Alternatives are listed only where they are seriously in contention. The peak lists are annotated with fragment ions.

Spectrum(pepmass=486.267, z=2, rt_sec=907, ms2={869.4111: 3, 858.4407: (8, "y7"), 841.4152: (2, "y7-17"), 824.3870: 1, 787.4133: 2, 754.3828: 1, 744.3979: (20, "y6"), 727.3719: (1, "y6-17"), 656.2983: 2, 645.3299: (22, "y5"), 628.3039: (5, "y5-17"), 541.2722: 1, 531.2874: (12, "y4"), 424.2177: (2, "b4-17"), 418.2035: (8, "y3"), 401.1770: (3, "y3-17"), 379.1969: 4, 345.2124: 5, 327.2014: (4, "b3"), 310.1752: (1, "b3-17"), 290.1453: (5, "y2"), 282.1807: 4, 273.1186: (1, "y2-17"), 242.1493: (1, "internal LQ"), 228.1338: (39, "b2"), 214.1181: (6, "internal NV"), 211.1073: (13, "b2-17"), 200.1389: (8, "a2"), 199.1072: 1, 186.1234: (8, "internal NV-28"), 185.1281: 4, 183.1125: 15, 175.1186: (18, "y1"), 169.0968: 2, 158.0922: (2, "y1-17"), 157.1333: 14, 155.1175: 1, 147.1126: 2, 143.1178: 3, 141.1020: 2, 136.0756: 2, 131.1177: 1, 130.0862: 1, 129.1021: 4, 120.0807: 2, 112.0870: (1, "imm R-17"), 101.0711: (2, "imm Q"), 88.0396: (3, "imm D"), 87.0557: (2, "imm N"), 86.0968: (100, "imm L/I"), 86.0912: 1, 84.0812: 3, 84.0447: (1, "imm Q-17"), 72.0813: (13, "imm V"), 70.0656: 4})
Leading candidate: LNVNLQDR (high, 99%)
Mods: none | Chemical formula: C40H70N14O14 | Calculated monoisotopic mass: 970.5196 Da | Explained intensity: 78% | Cleavages seen: 7 of 7 | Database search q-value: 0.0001 | From protein: 3-dehydroquinate synthase (aroB, A3DDJ2) | Species: Acetivibrio thermocellus | Observed mass: 970.519 Da

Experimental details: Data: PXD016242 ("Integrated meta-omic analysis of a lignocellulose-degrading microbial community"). Recorded for this sample: organism: SEM1b microbial consortium (Ruminiclostridium thermocellum, Coprothermobacter proteolyticus, Methanothermobacter thermautotrophicus and others); material: cells from culture; medium: spruce cellulose medium; time: 13 h. Proteins were subjected to digestion with trypsin. The spectra come from Q Exactive, and fragmentation was by HCD.